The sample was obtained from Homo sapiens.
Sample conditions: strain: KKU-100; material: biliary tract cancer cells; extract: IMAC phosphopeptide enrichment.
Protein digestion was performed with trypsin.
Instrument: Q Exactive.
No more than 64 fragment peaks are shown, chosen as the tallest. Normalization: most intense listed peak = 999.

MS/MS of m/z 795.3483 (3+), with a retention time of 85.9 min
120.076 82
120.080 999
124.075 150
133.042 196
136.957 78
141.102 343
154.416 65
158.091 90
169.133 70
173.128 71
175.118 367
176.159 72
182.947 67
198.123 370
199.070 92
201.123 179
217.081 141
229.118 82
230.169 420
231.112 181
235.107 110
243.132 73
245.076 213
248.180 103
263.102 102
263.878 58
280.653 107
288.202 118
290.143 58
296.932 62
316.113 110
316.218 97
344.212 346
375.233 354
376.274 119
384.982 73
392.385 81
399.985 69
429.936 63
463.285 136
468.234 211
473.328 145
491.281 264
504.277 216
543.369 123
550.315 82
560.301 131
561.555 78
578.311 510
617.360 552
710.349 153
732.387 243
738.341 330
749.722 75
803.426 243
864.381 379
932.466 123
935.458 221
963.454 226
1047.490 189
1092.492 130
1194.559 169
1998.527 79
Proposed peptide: [TMT6plex]-NFSC[Carbamidomethyl]GS[Phospho]VEFDEADLESLR
Confidence in the match: secure
Alternative assignments: -
PTMs: a TMT 6/10/11-plex tag on the N-terminus, carbamidomethylation on C4 and phosphorylation on S6; Molecular formula: C95[13C]4H152N24[15N]O39PS; Error: -0.5 ppm; Bond coverage: 14 of 17; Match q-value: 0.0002; Species: Homo sapiens
Fragment ions: 120.080 -> imm(F), 617.360 -> y5, 578.311 -> b3, 230.169 -> tag ion, 864.381 -> b6-H3PO4, 175.118 -> y1, 375.233 -> y3, 344.212 -> b1, 738.341 -> b4, 491.281 -> b2, 732.387 -> y6, 803.426 -> y7, 963.454 -> b7-H3PO4, 504.277 -> y4, 245.076 -> internal DE, 133.042 -> imm(C(cam)), 1047.490 -> y9, 201.123 -> internal SL, 1194.559 -> y10, 710.349 -> a4, 217.081 -> internal ES, 463.285 -> a2, 560.301 -> b3-H2O, 1092.492 -> b8-H3PO4, 932.466 -> y8, 288.202 -> y2, 316.113 -> internal DEA, 235.107 -> internal FS, 263.102 -> internal FD, 316.218 -> a1, 199.070 -> internal ES-H2O, 158.091 -> y1-NH3, 550.315 -> a3, 229.118 -> internal VE, 243.132 -> internal LE, 173.128 -> internal SL-CO